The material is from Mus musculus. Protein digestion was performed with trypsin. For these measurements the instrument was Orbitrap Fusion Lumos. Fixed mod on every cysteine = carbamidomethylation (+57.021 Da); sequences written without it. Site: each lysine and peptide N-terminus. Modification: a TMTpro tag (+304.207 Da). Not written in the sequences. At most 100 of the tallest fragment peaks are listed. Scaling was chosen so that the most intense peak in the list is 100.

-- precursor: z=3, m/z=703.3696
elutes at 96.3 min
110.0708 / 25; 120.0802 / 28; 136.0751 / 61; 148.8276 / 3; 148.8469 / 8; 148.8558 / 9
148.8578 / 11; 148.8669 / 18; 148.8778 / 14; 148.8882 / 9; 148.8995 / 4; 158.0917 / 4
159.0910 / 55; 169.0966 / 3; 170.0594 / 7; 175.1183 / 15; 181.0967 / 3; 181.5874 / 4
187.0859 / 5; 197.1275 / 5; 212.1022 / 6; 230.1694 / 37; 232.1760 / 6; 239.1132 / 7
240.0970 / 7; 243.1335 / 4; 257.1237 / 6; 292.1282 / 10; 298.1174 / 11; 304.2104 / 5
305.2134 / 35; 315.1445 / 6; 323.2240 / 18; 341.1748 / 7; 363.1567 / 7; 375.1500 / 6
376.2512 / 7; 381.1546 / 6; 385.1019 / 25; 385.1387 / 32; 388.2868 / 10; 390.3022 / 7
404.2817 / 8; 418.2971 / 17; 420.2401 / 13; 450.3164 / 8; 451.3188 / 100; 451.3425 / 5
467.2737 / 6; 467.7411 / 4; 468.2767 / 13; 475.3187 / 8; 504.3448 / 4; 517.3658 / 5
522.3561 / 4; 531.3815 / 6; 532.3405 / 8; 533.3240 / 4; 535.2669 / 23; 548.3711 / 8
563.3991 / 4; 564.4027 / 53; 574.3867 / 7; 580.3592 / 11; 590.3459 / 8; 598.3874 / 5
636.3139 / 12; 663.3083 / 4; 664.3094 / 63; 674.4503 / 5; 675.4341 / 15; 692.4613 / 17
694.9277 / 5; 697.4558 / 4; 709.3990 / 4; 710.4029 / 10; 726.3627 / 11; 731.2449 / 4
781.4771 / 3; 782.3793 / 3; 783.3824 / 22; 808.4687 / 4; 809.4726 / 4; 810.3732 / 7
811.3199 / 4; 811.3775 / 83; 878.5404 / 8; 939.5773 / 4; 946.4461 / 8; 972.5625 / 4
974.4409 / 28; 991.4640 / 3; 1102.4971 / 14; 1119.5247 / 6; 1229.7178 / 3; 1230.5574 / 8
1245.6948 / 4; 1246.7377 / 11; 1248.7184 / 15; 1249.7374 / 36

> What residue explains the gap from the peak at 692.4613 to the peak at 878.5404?
The gap equals 186.0791 and corresponds to tryptophan (W), which has a residue mass of 186.0793.

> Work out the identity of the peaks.
120.0802 immonium F, 136.0751 immonium Y, 159.0910 immonium W, 257.1237 internal QQ, 292.1282 internal YQ, 305.2134 whole tag, 315.1445 internal QW, 420.2401 b1, 451.3188 y1, 535.2669 b2, 564.4027 y2, 636.3139 a3, 664.3094 b3, 674.4503 y3-H2O, 675.4341 y3-NH3, 692.4613 y3, 783.3824 a4, 811.3775 b4, 878.5404 y4, 946.4461 a5, 974.4409 b5, 1102.4971 b6, 1230.5574 b7

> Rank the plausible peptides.
DDEFYQQWQLK
Certainty: high, 99%
Runners-up: none found

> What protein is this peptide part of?
Alpha-ketoglutarate-dependent dioxygenase FTO (Fto, Q8BGW1), residues 35 to 45.